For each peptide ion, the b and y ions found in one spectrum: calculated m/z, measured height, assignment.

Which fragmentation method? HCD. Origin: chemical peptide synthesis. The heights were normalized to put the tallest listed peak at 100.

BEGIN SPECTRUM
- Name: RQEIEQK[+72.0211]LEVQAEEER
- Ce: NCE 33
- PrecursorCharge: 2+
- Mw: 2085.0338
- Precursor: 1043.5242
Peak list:
175.119 100 <y1> | 304.162 85 <y2> | 414.210 33 <b3> | 433.204 30 <y3> |
656.336 31 <b5> | 860.411 39 <y7> | 1226.638 51 <b9> | 1653.844 31 <b13>
END SPECTRUM

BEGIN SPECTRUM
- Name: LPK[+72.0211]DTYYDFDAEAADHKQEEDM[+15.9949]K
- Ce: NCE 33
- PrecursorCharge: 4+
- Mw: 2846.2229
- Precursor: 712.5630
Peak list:
147.113 43 <y1> | 294.148 77 <y2> | 334.134 13 <y5++> | 409.175 10 <y3> |
411.260 26 <b3> | 526.287 21 <b4> | 530.740 20 <y8++> | 588.253 9 <y9++> |
623.772 14 <y10++> | 627.335 46 <b5> | 659.291 46 <y11++> | 667.260 12 <y5> |
723.812 25 <y12++> | 759.330 61 <y13++> | 790.398 100 <b6> | 816.844 56 <y14++> |
890.378 14 <y15++> | 923.414 12 <y7> | 947.892 15 <y16++> | 953.461 20 <b7> |
1029.423 9 <y17++> | 1060.473 21 <y8> | 1068.488 80 <b8> | 1330.584 13 <b10>
END SPECTRUM

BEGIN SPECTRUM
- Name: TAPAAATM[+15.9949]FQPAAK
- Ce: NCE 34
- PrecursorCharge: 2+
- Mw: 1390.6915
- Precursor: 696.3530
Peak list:
147.113 100 <y1> | 173.092 51 <b2> | 218.150 54 <y2> | 270.145 37 <b3> |
289.187 25 <y3> | 909.450 59 <y8>
END SPECTRUM

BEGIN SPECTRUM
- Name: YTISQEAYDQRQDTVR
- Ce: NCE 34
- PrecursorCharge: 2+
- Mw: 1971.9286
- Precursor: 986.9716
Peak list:
175.119 100 <y1> | 265.118 29 <b2> | 274.187 13 <y2> | 375.235 98 <y3> |
465.234 13 <b4> | 618.321 21 <y5> | 626.307 31 <y10++> | 690.829 16 <y11++> |
798.374 20 <y13++> | 902.480 59 <y7> | 905.440 12 <y15++> | 1071.463 21 <b9> |
1598.708 70 <b13>
END SPECTRUM

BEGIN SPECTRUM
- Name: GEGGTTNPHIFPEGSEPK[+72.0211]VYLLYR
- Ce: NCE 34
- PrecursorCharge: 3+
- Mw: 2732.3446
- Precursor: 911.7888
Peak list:
175.119 24 <y1> | 187.071 14 <b2> | 244.093 6 <b3> | 338.182 12 <y2> |
451.266 9 <y3> | 562.329 50 <y8++> | 564.350 12 <y4> | 727.414 41 <y5> |
811.925 5 <y13++> | 826.482 37 <y6> | 851.364 6 <b9> | 964.448 18 <b10> |
1026.598 19 <y7> | 1111.517 18 <b11> | 1123.651 100 <y8> | 1252.694 6 <y9> |
1274.148 3 <y22++> | 1337.612 5 <b13> | 1394.634 4 <b14> | 1396.747 9 <y11> |
1481.666 3 <b15> | 1525.790 4 <y12> | 1610.708 9 <b16> | 1622.842 14 <y13> |
1769.911 6 <y14> | 1882.995 4 <y15>
END SPECTRUM

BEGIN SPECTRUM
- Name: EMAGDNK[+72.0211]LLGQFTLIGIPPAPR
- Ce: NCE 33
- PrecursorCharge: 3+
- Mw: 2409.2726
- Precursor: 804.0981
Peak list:
175.119 3 <y1> | 220.634 2 <y4++> | 261.090 4 <b2> | 269.161 20 <y5++> |
272.172 6 <y2> | 325.703 1 <y6++> | 332.127 1 <b3> | 343.209 1 <y3> |
409.671 1 <b7++> | 440.262 13 <y4> | 466.213 3 <b8++> | 504.176 2 <b5> |
522.755 2 <b9++> | 537.314 100 <y5> | 551.266 1 <b10++> | 615.295 1 <b11++> |
618.219 1 <b6> | 650.398 12 <y6> | 688.829 1 <b12++> | 707.420 72 <y7> |
739.353 2 <b13++> | 818.335 6 <b7> | 820.504 38 <y8> | 931.419 8 <b8> |
933.588 12 <y9> | 1034.636 10 <y10> | 1044.503 10 <b9> | 1101.525 3 <b10> |
1181.704 4 <y11> | 1229.583 6 <b11> | 1366.784 2 <y13> | 1376.651 1 <b12> |
1477.699 1 <b13> | 1590.783 1 <b14>
END SPECTRUM

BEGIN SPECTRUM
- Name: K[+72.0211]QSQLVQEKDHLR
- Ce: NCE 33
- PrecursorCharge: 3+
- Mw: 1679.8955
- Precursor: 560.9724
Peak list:
175.119 35 <y1> | 288.203 8 <y2> | 329.182 4 <b2> | 399.217 14 <y6++> |
463.246 8 <y7++> | 512.780 24 <y8++> | 540.289 2 <y4> | 544.273 2 <b4> |
657.357 14 <b5> | 756.425 2 <b6> | 797.426 100 <y6> | 925.485 90 <y7> |
1024.553 51 <y8>
END SPECTRUM

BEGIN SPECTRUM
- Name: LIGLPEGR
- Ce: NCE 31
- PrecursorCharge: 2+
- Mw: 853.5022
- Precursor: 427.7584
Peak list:
175.119 7 <y1> | 227.175 19 <b2> | 229.622 2 <y4++> | 232.140 12 <y2> |
284.197 24 <b3> | 286.164 1 <y5++> | 361.183 1 <y3> | 371.216 1 <y7++> |
397.281 1 <b4> | 458.236 51 <y4> | 494.334 1 <b5> | 571.320 4 <y5> |
628.341 100 <y6> | 741.425 6 <y7>
END SPECTRUM

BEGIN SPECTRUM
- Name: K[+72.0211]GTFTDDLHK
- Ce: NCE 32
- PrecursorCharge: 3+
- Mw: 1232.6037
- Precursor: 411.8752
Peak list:
142.589 1 <y2++> | 147.113 100 <y1> | 180.100 4 <b3++> | 199.132 15 <y3++> |
256.645 24 <y4++> | 258.145 44 <b2> | 284.172 40 <y2> | 314.158 15 <y5++> |
359.193 86 <b3> | 364.682 10 <y6++> | 397.256 15 <y3> | 419.185 1 <b7++> |
488.740 3 <y8++> | 506.261 18 <b4> | 512.283 24 <y4> | 544.256 8 <b9++> |
627.310 42 <y5> | 722.336 4 <b6> | 728.357 22 <y6> | 837.362 2 <b7> |
875.426 4 <y7> | 950.447 1 <b8>
END SPECTRUM

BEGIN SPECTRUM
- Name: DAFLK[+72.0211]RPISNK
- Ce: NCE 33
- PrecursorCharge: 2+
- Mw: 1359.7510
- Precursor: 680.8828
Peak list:
147.113 100 <y1> | 187.071 45 <b2> | 261.156 34 <y2> | 334.140 68 <b3> |
348.188 49 <y3> | 457.775 12 <y7++> | 514.317 25 <y8++> | 558.325 29 <y5> |
587.851 60 <y9++> | 623.369 32 <y10++> | 714.426 45 <y6> | 803.441 46 <b6> |
914.542 94 <y7> | 1013.578 34 <b8> | 1027.626 68 <y8> | 1174.694 29 <y9> |
1214.653 21 <b10>
END SPECTRUM

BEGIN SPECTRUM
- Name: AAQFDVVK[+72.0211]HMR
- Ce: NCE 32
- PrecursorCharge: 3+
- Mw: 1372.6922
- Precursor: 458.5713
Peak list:
143.081 76 <b2> | 175.119 100 <y1> | 222.113 4 <y3++> | 271.140 23 <b3> |
306.159 15 <y2> | 322.171 23 <y4++> | 371.705 37 <y5++> | 421.239 50 <y6++> |
443.218 75 <y3> | 478.753 51 <y7++> | 552.287 68 <y8++> | 616.316 7 <y9++> |
632.304 2 <b6> | 643.334 93 <y4> | 651.835 10 <y10++> | 731.372 1 <b7> |
742.403 98 <y5> | 841.471 17 <y6> | 956.498 31 <y7> | 1103.567 10 <y8>
END SPECTRUM

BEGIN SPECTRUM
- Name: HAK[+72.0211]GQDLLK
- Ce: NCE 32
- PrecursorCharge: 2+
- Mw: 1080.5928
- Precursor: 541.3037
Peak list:
147.113 100 <y1> | 209.103 77 <b2> | 260.197 41 <y2> | 297.653 7 <b5++> |
355.167 24 <b6++> | 373.281 23 <y3> | 409.219 20 <b3> | 411.709 2 <b7++> |
466.241 5 <b4> | 468.251 4 <b8++> | 472.774 2 <y8++> | 488.308 4 <y4> |
594.299 8 <b5> | 616.366 4 <y5> | 673.388 23 <y6> | 709.326 74 <b6> |
822.410 72 <b7> | 873.504 52 <y7> | 935.495 27 <b8> | 944.541 49 <y8>
END SPECTRUM

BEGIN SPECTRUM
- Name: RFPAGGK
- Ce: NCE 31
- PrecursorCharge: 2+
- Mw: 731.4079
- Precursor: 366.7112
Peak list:
147.113 98 <y1> | 204.134 32 <y2> | 261.156 48 <y3> | 265.148 8 <b5++> |
304.177 32 <b2> | 332.193 13 <y4> | 429.246 23 <y5> | 472.267 51 <b4> |
529.288 70 <b5> | 576.314 17 <y6> | 586.310 100 <b6>
END SPECTRUM